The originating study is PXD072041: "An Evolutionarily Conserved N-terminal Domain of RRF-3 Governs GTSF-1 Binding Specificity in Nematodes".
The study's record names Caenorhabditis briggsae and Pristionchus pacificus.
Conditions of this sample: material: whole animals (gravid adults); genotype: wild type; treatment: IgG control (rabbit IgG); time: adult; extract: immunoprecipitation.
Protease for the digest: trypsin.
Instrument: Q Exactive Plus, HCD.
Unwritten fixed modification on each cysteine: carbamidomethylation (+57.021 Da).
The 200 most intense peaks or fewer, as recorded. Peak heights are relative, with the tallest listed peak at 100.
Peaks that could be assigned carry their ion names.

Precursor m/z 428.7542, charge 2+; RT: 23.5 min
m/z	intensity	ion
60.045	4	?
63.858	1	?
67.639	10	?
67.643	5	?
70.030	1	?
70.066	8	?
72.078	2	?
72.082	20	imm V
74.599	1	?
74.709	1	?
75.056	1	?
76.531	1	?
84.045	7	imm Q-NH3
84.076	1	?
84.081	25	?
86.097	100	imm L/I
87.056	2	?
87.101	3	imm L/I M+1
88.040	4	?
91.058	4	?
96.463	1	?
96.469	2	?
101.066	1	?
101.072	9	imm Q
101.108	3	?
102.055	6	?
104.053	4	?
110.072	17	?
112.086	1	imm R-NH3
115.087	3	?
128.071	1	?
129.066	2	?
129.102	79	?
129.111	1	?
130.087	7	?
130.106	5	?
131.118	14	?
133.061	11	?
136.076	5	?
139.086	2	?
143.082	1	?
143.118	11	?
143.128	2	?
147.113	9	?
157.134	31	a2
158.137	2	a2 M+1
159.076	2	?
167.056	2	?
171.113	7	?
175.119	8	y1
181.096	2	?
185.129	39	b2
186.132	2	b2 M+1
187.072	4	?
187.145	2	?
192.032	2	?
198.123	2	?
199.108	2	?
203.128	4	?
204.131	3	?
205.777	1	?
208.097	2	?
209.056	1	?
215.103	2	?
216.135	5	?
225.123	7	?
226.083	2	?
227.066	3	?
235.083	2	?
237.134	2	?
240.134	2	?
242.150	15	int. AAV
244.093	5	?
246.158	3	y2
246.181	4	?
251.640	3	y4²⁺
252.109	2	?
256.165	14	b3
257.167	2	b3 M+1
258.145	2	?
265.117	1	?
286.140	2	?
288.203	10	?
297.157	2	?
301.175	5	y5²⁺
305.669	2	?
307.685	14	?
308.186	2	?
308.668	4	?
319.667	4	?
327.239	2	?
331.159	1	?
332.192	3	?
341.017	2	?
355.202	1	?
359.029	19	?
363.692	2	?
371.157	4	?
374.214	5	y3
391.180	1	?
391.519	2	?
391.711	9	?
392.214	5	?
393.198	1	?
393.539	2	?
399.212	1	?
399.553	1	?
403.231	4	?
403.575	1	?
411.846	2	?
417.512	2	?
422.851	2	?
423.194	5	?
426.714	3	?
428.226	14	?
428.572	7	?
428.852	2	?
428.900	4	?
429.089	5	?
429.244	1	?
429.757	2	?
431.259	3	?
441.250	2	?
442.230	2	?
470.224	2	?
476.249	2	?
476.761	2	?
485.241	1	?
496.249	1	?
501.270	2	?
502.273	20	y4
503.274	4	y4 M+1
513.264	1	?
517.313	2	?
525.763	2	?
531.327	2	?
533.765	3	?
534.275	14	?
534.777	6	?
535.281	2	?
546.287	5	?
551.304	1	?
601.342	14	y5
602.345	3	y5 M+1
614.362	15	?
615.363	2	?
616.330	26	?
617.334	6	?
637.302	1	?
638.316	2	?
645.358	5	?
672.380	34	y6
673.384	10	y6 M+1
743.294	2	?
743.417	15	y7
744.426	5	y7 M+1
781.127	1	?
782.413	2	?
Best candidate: LAAVQQAR [99%]
Modifications: none
Matched intensity: 38%
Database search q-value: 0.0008
Measured neutral mass: 855.494 Da